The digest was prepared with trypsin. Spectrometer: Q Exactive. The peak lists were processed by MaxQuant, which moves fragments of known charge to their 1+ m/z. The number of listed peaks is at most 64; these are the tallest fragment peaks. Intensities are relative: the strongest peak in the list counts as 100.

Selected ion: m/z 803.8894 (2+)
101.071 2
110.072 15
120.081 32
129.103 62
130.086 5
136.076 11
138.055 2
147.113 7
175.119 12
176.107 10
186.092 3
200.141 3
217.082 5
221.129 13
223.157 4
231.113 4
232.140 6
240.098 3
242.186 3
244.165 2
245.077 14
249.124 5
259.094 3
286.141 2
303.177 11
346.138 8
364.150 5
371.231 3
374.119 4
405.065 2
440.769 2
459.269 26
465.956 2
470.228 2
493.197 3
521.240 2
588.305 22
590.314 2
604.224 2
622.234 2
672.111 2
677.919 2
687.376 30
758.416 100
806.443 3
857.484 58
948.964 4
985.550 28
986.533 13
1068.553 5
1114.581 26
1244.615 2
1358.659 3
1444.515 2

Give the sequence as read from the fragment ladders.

Neutral mass 1605.764 Da (precursor m/z 803.8894, 2+).

Starting from water plus a proton (19.018), the y series reads from the C-terminus:
y1 175.119: +156.101 = R
y2 232.140: +57.021 = G
y3 303.177: +71.037 = A
y ion 459.269: +156.092 = a gap consistent with R, or G + V
y ion 588.305: +129.036 = E
y ion 687.376: +99.071 = V
y ion 758.416: +71.040 = A
y ion 857.484: +99.068 = V
y ion 985.550: +128.066 = Q
y ion 1114.581: +129.031 = E
y ion 1358.659: +244.078 = a gap consistent with D + E, or M(+15.99) + P
How far from the last y ion to MH+? 248.11 = a gap consistent with F + T

b series, N-terminal residue first, counted from a proton (1.007):
b2 249.124: +248.117 = a gap consistent with F + T
b3 364.150: +115.026 = D
b4 493.197: +129.047 = E
b5 622.234: +129.037 = E

That gives [gap 248.117]DEEQVAVE[gap 156.092]AGR; these steps do not settle the rest.

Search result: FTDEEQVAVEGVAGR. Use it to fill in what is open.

FT weighs 248.116, for the gap of 248.117.
GV weighs 156.090, for the gap of 156.092.
Total: 1605.763 Da calculated, 1605.764 Da from the precursor.

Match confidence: secure, 99%
Fragment ions:
101.07 imm. Q
120.08 imm. F
175.12 y1
217.08 internal TD
221.13 a2
231.11 b2-H2O
232.14 y2
245.08 internal DE
249.12 b2
259.09 internal EE
286.14 internal VEG
303.18 y3
346.14 b3-H2O
364.15 b3
374.12 internal DEE
459.27 y5
493.20 b4
588.31 y6
604.22 b5-H2O
622.23 b5
687.38 y7
758.42 y8
857.48 y9
985.55 y10
1114.58 y11
1358.66 y13